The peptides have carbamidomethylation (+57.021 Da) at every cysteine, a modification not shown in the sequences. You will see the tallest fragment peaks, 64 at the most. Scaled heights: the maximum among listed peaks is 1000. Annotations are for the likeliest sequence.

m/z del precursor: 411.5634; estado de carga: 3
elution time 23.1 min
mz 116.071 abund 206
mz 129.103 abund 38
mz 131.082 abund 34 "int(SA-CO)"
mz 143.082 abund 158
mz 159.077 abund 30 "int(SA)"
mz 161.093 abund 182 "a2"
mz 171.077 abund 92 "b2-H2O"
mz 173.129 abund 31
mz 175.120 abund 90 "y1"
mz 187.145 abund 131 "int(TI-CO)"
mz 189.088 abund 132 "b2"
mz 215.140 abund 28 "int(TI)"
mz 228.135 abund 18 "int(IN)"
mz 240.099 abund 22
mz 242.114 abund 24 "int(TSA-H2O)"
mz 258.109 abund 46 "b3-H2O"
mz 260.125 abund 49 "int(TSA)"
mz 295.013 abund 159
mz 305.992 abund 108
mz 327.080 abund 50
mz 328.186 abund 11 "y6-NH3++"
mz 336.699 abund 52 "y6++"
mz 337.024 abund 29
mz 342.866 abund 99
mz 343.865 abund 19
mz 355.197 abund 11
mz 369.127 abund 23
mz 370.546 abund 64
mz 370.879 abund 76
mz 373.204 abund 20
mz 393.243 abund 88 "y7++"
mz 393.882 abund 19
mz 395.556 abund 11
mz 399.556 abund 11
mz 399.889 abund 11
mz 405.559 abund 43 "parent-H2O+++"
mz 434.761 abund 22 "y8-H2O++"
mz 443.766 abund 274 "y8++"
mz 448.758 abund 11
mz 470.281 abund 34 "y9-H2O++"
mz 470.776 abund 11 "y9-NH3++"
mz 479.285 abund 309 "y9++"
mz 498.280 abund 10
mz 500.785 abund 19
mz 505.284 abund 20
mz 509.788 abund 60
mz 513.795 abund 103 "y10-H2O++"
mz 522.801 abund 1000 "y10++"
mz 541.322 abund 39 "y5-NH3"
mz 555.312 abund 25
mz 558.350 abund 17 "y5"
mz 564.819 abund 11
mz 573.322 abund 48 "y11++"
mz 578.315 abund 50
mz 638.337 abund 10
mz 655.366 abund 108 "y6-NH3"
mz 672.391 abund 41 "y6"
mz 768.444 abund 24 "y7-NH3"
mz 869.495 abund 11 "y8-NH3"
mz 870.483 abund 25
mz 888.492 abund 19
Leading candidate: STSATINGGLRR - 0.99
Modifications: none | Error: +4.1 ppm | Matched intensity: 68% | Protein: Villin-like protein (VILL, O15195)

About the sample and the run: The origin of the sample is Homo sapiens. Note that fragmentation was by HCD.